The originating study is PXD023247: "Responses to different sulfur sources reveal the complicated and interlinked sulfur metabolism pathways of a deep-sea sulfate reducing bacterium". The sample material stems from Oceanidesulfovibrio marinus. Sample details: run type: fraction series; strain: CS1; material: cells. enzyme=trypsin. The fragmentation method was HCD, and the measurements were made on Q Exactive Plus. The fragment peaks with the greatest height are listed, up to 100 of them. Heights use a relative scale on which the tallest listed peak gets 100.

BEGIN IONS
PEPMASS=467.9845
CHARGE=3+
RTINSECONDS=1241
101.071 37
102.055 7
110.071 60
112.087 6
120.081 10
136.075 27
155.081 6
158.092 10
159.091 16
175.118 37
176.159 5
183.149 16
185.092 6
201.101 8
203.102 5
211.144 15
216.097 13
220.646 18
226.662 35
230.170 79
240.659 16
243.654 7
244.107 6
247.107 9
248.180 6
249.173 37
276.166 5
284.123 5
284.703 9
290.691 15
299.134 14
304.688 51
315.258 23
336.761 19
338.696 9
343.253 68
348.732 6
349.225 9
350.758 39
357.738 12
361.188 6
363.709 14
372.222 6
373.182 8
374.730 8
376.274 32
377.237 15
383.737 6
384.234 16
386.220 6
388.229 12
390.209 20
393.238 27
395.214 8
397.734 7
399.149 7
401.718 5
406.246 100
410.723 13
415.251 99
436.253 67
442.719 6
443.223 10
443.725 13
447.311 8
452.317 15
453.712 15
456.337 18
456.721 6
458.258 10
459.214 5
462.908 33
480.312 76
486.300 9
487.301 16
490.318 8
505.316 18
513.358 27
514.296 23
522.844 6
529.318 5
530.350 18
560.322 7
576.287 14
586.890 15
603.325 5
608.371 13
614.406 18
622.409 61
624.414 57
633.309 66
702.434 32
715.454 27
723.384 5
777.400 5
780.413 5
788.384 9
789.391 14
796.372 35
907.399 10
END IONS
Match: (+229.16)-LK(+229.16)PSAAK(+229.16)
Estimated probability: 0.90
Alternative assignments: none close
Chemical formula: C56[13C]12H119N12[15N]3O15
Calculated monoisotopic mass: 1400.9324 Da
Intensity explained: 15%
Backbone bonds with an ion: 4 of 6
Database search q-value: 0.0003
Protein: Large ribosomal subunit protein uL1 (rplA, A0A6P1ZIH1)
Species: Oceanidesulfovibrio marinus
Stretches of unproven order: P3-A5
Ion assignments: 230.170 [whole tag], 343.253 [b1], 350.758 [b2^2], 702.434 [y5], 376.274 [y1], 315.258 [a1], 530.350 [y6^2], 447.311 [y2]
Apparently also in the isolation window: (+229.16)-LHQYGWNTR, 3+, precursor 468.58. Ions: 175.118 [y1], 276.166 [y2], 390.209 [y3], 480.312 [b2], 576.287 [y4], 608.371 [b3], 633.309 [y5], 796.372 [y6]